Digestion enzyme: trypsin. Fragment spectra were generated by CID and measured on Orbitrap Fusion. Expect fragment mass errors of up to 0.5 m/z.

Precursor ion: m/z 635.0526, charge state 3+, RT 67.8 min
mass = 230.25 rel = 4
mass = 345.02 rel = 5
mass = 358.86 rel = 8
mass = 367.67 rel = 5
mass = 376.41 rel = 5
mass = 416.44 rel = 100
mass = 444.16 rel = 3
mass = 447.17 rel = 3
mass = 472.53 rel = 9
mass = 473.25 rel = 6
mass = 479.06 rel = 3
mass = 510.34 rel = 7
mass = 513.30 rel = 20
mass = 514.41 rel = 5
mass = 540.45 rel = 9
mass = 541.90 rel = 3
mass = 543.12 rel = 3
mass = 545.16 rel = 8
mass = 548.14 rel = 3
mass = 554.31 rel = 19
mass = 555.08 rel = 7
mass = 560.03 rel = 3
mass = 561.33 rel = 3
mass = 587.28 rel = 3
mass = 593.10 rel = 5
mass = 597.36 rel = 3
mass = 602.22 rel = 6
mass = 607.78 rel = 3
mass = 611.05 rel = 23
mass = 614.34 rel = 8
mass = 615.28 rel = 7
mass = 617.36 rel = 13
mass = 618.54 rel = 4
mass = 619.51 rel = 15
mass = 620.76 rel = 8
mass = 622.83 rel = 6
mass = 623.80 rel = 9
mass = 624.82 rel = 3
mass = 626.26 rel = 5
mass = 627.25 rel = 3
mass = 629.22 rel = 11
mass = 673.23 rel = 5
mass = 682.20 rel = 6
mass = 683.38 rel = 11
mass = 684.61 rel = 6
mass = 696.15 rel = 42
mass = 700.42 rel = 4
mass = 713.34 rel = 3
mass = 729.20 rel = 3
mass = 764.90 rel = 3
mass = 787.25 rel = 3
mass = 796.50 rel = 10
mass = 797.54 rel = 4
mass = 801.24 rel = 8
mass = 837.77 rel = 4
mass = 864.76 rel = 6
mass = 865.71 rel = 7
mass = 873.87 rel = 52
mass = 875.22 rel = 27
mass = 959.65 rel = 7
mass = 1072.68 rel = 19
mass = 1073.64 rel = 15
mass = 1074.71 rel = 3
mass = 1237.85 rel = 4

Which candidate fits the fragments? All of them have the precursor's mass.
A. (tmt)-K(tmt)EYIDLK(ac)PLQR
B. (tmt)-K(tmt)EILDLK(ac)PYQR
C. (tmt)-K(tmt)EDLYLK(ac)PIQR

Choose C, (tmt)-K(tmt)EDLYLK(ac)PIQR. How many b and y ions match? 11 for A, 6 for B and 14 for C.

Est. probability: 0.99
Assignments: 416.44 [b3++ or y3]; 513.30 [y4]; 514.41 [y4 isotope]; 554.31 [b5++]; 611.05 [b6++]; 629.22 [precursor-H2O+++]; 683.38 [y5]; 696.15 [b7++]; 796.50 [y6]; 797.54 [y6 isotope]; 959.65 [y7]; 1072.68 [y8]; 1073.64 [y8 isotope]